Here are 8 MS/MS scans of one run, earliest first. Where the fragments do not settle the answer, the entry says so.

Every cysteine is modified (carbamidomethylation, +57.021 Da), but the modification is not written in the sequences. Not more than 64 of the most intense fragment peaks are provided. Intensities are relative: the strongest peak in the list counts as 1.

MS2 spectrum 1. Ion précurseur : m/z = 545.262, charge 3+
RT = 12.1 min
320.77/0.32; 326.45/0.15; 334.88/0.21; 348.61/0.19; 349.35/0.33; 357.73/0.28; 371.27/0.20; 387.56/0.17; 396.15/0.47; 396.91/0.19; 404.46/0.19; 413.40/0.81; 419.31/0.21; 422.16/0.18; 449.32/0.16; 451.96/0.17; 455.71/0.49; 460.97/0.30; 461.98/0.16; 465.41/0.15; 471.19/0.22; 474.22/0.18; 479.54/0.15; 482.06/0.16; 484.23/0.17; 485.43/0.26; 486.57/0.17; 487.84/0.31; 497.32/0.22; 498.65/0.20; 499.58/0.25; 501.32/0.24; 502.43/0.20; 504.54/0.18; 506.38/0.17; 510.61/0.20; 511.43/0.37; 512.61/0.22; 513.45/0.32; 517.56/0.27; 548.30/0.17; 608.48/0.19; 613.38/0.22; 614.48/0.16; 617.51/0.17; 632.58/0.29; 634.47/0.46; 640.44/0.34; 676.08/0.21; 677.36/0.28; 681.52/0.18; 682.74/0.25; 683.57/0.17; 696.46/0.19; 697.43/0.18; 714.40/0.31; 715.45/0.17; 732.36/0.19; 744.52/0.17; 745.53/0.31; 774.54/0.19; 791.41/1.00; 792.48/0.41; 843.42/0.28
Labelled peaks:
* 357.73 = b6++
* 371.27 = b3
* 396.15 = y7++
* 413.40 = b7-H2O++
* 419.31 = y4
* 460.97 = y8++
* 511.43 = y9++
* 548.30 = y5
* 608.48 = b10++
* 613.38 = b5
* 632.58 = y11++
* 714.40 = b6
* 715.45 = b6 M+1
* 744.52 = b13++ or y13-H2O++
* 791.41 = y7
* 792.48 = y7 M+1
* 843.42 = b7
Match: KIENQTEN(deam)QENSAK (55%); or KIENQTENQ(deam)ENSAK (45%)
Same sequence; the site is what is uncertain.

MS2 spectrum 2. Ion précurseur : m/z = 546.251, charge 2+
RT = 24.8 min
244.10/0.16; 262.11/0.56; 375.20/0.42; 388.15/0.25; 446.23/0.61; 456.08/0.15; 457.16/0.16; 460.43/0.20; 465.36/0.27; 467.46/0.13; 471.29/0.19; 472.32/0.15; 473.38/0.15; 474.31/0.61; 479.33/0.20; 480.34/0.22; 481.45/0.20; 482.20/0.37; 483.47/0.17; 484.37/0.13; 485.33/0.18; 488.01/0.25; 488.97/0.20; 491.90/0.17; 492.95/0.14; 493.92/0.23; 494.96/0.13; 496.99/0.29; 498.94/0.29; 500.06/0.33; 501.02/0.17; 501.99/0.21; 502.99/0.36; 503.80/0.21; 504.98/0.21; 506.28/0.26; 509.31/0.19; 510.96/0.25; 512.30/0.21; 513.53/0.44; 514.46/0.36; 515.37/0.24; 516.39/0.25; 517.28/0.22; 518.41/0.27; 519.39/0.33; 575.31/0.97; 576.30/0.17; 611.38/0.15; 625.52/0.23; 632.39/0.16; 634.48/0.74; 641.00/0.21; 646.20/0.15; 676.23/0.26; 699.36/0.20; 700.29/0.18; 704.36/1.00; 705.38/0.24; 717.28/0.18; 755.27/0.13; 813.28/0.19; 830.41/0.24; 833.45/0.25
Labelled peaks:
* 244.10 = y2-H2O
* 262.11 = y2
* 375.20 = y3
* 388.15 = b4
* 446.23 = y4
* 474.31 = y8++
* 502.99 = y9++
* 575.31 = y5
* 576.30 = y5 M+1
* 646.20 = b6
* 704.36 = y6
* 705.38 = y6 M+1
* 717.28 = b7
* 813.28 = b8-NH3
* 830.41 = b8
* 833.45 = y7
Match: SGNQ(deam)EEAISR (65%); or SGN(deam)QEEAISR (35%)
Same sequence; the site is what is uncertain.

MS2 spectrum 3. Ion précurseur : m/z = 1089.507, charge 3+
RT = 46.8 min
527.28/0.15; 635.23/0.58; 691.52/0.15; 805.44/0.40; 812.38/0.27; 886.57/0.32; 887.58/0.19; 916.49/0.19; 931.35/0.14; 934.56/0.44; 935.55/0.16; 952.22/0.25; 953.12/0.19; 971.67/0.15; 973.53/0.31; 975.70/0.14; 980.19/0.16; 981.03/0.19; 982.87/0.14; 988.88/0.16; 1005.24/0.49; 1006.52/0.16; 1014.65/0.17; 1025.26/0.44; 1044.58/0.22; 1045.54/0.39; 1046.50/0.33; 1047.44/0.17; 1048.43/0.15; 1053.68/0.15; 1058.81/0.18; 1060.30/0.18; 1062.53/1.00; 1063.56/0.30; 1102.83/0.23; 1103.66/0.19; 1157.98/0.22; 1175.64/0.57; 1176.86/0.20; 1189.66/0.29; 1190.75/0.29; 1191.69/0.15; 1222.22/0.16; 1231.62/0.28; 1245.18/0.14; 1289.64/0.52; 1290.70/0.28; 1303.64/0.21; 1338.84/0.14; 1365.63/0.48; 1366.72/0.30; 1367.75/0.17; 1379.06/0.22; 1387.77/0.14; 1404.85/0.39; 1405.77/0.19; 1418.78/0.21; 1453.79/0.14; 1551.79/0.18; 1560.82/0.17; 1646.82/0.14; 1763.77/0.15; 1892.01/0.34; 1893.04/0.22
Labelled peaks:
* 691.52 = y6
* 805.44 = y7
* 886.57 = b8
* 887.58 = b8 M+1
* 931.35 = y17++
* 934.56 = y8
* 935.55 = y8 M+1
* 973.53 = b9
* 1044.58 = y10-H2O
* 1045.54 = y10-NH3
* 1062.53 = y10
* 1063.56 = y10 M+1
* 1175.64 = y11
* 1189.66 = b11
* 1231.62 = b23++
* 1289.64 = y12
* 1290.70 = y12 M+1
* 1387.77 = b26-H2O++ or b13-H2O
* 1404.85 = y26++
* 1418.78 = y13
* 1453.79 = b27++ or y27-H2O++
* 1551.79 = b29-H2O++
* 1560.82 = b29++ or y29-H2O++
* 1646.82 = y15
Match: KLTN(deam)NSNLSSEN(deam)TSQNNENLGAENSENTIK (15%); or KLTNN(deam)SNLSSEN(deam)TSQNNENLGAENSENTIK (15%); or KLTNNSN(deam)LSSEN(deam)TSQNNENLGAENSENTIK (10%); or KLTN(deam)NSNLSSENTSQNNENLGAENSENTIK selected as M+1 (10%); or other (50%)

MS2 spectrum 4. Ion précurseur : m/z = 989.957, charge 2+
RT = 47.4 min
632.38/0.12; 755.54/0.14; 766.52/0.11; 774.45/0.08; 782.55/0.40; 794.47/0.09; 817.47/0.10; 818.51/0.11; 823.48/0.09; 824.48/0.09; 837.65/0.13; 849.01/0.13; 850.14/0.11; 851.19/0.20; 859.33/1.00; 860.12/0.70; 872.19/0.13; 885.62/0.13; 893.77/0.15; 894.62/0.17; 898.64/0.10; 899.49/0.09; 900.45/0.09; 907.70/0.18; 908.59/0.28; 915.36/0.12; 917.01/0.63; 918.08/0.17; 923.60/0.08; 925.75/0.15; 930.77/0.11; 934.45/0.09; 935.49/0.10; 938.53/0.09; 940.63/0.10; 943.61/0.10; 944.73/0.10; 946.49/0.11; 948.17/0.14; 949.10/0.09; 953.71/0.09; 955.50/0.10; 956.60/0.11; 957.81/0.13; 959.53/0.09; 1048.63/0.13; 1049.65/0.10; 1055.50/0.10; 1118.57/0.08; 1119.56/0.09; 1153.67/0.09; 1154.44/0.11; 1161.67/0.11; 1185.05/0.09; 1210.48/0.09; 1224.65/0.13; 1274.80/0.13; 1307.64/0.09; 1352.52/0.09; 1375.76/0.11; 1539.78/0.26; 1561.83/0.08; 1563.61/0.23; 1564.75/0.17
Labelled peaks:
* 632.38 = y5
* 755.54 = b7
* 782.55 = y13++
* 908.59 = y7
* 938.53 = b9-H2O
* 956.60 = b9
* 1224.65 = y10
* 1352.52 = y11
* 1563.61 = y13
* 1564.75 = y13 M+1
Match: ASQEPNQNSDLYIQN(deam)EK (20%); or ASQEPNQN(deam)SDLYIQNEK (10%); or ASQEPNQNSDLYIQ(deam)NEK (10%); or other (60%)
Same sequence; the site is what is uncertain.

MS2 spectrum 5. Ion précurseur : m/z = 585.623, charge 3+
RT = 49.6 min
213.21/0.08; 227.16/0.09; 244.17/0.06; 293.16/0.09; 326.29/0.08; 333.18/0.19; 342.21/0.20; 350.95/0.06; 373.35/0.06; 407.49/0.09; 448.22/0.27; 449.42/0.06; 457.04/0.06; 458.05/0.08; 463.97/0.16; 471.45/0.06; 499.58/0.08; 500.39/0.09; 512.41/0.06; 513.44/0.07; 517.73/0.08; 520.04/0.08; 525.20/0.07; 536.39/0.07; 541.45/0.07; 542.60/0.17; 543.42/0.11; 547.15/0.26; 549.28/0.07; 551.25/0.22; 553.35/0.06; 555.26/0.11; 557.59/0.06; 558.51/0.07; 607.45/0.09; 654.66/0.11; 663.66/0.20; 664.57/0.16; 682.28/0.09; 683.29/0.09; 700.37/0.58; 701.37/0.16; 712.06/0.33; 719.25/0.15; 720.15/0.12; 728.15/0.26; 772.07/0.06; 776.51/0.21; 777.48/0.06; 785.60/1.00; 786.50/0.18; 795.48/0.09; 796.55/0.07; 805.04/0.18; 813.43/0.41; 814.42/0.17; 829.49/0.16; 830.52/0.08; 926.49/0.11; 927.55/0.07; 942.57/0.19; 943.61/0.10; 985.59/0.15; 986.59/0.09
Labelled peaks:
* 293.16 = y5++
* 333.18 = y3
* 350.95 = y6++
* 407.49 = y7++
* 448.22 = y4
* 449.42 = y4 M+1
* 463.97 = y8++
* 499.58 = y9++
* 607.45 = y11++
* 654.66 = b12++
* 700.37 = y6
* 701.37 = y6 M+1
* 712.06 = b13++
* 728.15 = y13++
* 785.60 = y14++
* 805.04 = b15++
* 813.43 = y7
* 814.42 = y7 M+1
* 829.49 = b8
* 830.52 = b8 M+1
* 926.49 = y8
* 927.55 = y8 M+1
* 942.57 = b9
* 943.61 = b9 M+1
Match: GKDQLESALIDHN(deam)GEK (98%)
Bonds covered: 11 of 15
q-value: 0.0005

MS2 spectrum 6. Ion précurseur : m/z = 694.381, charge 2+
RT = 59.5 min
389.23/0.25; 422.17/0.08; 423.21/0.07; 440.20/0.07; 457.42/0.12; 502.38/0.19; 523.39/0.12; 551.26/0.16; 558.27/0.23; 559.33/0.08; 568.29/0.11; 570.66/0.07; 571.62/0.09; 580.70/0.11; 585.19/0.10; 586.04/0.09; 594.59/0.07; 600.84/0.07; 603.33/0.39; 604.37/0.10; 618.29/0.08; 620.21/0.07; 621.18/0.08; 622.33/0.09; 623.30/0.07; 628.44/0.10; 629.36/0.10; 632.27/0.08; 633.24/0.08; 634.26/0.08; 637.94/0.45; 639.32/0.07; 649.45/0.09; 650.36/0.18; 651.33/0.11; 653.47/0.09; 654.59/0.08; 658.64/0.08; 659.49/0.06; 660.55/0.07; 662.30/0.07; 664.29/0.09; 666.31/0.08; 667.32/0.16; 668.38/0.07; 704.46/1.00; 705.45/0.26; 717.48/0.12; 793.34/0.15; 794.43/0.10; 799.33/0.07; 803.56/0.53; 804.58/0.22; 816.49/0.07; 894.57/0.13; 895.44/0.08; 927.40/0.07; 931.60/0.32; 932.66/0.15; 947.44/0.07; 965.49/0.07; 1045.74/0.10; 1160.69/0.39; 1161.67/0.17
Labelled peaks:
* 389.23 = y3
* 440.20 = b4-NH3
* 457.42 = y8-H2O++ or b4
* 502.38 = y4
* 523.39 = y9++
* 568.29 = b5-NH3
* 585.19 = b5
* 603.33 = y5
* 604.37 = y5 M+1
* 637.94 = y11++
* 666.31 = b6-H2O
* 667.32 = b6-NH3
* 668.38 = b6-NH3 M+1
* 704.46 = y6
* 705.45 = y6 M+1
* 803.56 = y7
* 804.58 = y7 M+1
* 931.60 = y8
* 932.66 = y8 M+1
* 1045.74 = y9
* 1160.69 = y10
* 1161.67 = y10 M+1
Match: LNN(deam)NQVTTLTLR (75%); or LN(deam)NNQVTTLTLR (10%); or LNNN(deam)QVTTLTLR (10%)
Same sequence; the site is what is uncertain.

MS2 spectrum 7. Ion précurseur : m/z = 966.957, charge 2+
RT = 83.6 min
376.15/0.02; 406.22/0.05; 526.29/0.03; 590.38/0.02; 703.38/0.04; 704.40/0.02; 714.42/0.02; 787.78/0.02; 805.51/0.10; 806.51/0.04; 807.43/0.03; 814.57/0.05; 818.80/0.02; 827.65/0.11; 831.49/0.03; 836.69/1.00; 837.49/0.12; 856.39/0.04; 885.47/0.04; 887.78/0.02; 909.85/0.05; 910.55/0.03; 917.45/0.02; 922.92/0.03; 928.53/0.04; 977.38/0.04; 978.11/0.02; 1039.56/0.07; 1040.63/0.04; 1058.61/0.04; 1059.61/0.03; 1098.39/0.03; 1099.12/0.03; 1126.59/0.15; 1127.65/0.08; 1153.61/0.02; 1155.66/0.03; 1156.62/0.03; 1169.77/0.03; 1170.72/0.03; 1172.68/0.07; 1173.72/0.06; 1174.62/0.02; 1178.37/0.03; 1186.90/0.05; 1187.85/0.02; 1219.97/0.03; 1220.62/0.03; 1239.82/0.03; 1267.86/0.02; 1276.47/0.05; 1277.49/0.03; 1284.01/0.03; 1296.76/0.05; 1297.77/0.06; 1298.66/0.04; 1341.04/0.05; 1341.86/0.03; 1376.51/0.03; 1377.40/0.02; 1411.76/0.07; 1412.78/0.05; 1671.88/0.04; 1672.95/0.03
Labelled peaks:
* 406.22 = y4
* 590.38 = y6
* 805.51 = y9
* 806.51 = y9 M+1
* 807.43 = b7
* 827.65 = y17-H2O++
* 836.69 = y17++
* 1039.56 = y11
* 1040.63 = y11 M+1
* 1126.59 = y12
* 1127.65 = y12 M+1
* 1239.82 = y13
* 1296.76 = y14
* 1411.76 = y15
* 1412.78 = y15 M+1
Match: NFPYN(deam)GISSFGGTAIGSSR (95%)
Bonds covered: 9 of 18
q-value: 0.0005

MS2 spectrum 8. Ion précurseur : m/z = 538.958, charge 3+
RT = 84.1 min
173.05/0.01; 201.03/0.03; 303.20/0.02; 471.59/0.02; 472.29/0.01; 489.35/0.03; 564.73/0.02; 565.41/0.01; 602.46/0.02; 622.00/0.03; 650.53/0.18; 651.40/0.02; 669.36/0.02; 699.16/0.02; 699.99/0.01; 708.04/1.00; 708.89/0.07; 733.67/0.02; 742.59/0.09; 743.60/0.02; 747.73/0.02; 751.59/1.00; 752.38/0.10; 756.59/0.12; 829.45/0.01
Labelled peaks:
* 201.03 = b2
* 489.35 = y4
* 564.73 = y9++
* 602.46 = y5
* 622.00 = y10++
* 650.53 = y11++
* 708.04 = y12++
* 742.59 = y13-H2O++
* 751.59 = y13++
* 829.45 = y7
Match: ISDGNWINLLADRK (99%)
Bonds covered: 8 of 13
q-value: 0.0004
Peptide ends: one end was not made by the enzyme

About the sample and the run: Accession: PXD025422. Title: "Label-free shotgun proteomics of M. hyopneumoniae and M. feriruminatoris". The study covers Mesomycoplasma hyopneumoniae 232 and Mycoplasma feriruminatoris. Recorded for this sample: strain: 232; material: cells; medium: Hayflick medium without glucose with 0.5% sodium pyruvate; time: 48 h growth. Digestion protease: trypsin. Spectra were recorded on LTQ Orbitrap Velos using CID fragmentation. MS2 resolution: low (0.5 m/z tolerance).